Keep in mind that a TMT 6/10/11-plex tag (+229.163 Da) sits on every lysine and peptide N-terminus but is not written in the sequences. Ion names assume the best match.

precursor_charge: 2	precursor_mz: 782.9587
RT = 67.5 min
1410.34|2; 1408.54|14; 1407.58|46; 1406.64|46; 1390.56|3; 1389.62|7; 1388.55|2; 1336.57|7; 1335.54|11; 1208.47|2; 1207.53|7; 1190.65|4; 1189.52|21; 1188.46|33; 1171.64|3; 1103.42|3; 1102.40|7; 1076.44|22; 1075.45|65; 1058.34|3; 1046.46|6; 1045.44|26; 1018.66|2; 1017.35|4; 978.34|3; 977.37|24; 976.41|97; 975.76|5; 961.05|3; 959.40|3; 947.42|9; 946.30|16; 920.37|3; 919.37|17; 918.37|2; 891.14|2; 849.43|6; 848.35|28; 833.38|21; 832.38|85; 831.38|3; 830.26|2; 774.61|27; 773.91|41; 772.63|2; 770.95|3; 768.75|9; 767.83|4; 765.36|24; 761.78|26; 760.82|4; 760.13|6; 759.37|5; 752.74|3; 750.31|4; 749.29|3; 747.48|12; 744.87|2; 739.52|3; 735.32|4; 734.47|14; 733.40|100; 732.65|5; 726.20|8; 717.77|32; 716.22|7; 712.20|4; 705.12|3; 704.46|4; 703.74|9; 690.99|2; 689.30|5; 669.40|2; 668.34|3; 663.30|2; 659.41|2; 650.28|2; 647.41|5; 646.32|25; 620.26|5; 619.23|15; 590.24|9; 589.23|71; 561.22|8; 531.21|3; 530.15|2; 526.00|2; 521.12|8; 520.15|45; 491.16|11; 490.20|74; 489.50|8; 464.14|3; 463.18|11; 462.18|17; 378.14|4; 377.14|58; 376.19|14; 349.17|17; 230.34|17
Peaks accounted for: 349.17 -> a1, 376.19 -> y1, 377.14 -> b1, 378.14 -> b1 13C, 462.18 -> a2, 463.18 -> y2, 464.14 -> y2 13C, 490.20 -> b2, 491.16 -> b2 13C, 520.15 -> y3, 521.12 -> y3 13C, 561.22 -> a3, 589.23 -> b3, 590.24 -> b3 13C, 619.23 -> y4, 620.26 -> y4 13C, 646.32 -> b4, 647.41 -> b4 13C, 689.30 -> a5, 716.22 -> y5-NH3, 733.40 -> y5, 734.47 -> y5 13C, 773.91 -> precursor-H2O 2+, 830.26 -> y6-H2O, 831.38 -> y6-NH3, 832.38 -> b6, 833.38 -> b6 13C, 848.35 -> y6, 849.43 -> y6 13C, 918.37 -> a7, 919.37 -> y7, 920.37 -> y7 13C, 946.30 -> b7, 947.42 -> b7 13C, 959.40 -> y8-NH3, 976.41 -> y8, 977.37 -> y8 13C, 1045.44 -> b8, 1046.46 -> b8 13C, 1075.45 -> y9, 1076.44 -> y9 13C, 1102.40 -> b9, 1103.42 -> b9 13C, 1188.46 -> y10
What it could be:
1. FIVGADNVGSK (99%)
Chemical formula: C65[13C]8H119N15[15N]2O20
Mass error: +0.1 ppm
Intensity explained: 70%
Backbone bonds with an ion: 10 of 10
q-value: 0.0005
Observed mass: 1563.903 Da
Residues whose order the peaks leave open: none

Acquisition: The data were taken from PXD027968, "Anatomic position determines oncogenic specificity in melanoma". The sample was sourced from Homo sapiens. Cell lysis, anti-V5 immunoprecipitation on Protein G beads, on-bead trypsin/LysC digestion, TMT11-plex labelling, high-pH reversed-phase fractionation into 4 fractions; EASY-nLC 1200 with Orbitrap Fusion Lumos, MS3 SPS. Experimental condition: strain: WM3918; material: melanoma cells; genotype: CRKL overexpression; extract: anti-V5 immunoprecipitation; multiplexed groups: V5-tagged CRKL bait (6 replicates) and untagged CRKL control (5 replicates). Proteins were digested with trypsin. Instrument used: Orbitrap Fusion Lumos. Fragmentation used: CID. Fragments were measured at unit resolution, so match them within 0.5 m/z.